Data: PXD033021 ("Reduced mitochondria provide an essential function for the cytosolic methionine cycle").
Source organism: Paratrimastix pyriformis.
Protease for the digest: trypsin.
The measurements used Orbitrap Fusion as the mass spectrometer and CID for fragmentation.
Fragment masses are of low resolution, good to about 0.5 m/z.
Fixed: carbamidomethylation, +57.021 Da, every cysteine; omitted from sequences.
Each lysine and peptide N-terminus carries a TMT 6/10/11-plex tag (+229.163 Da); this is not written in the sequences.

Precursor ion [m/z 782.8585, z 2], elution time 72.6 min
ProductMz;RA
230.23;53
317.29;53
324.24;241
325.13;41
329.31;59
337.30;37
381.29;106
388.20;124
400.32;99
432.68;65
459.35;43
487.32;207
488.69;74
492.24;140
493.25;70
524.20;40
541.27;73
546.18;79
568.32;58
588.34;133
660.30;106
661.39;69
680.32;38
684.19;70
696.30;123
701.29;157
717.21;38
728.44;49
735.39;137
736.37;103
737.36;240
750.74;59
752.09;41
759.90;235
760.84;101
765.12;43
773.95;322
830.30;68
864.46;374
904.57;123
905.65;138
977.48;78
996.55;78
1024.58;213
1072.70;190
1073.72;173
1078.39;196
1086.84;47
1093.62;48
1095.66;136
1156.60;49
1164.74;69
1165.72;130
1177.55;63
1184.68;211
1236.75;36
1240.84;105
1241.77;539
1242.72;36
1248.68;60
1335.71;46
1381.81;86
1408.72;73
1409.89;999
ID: SAVTFECCGPAH
Probability correct: 99%
Chemical formula: C63[13C]4H102N17[15N]O21S2
Explained intensity: 57%
Backbone bonds with an ion: 10 of 11
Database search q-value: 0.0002
Protein: ABM domain-containing protein (PAPYR_4513, A0ABQ8URU5)
Peaks accounted for:
mz,ion
317.29,b1
324.24,y3
381.29,y4
388.20,b2
459.35,a3
487.32,b3
524.20,y5-NH3
541.27,y5
588.34,b4
701.29,y6
735.39,b5
773.95,prec-H2O^2+
830.30,y7
864.46,b6
977.48,y8
996.55,a7
1024.58,b7
1078.39,y9
1156.60,a8
1177.55,y10
1184.68,b8
1241.77,b9
1242.72,b9 13C
1248.68,y11
1409.89,b11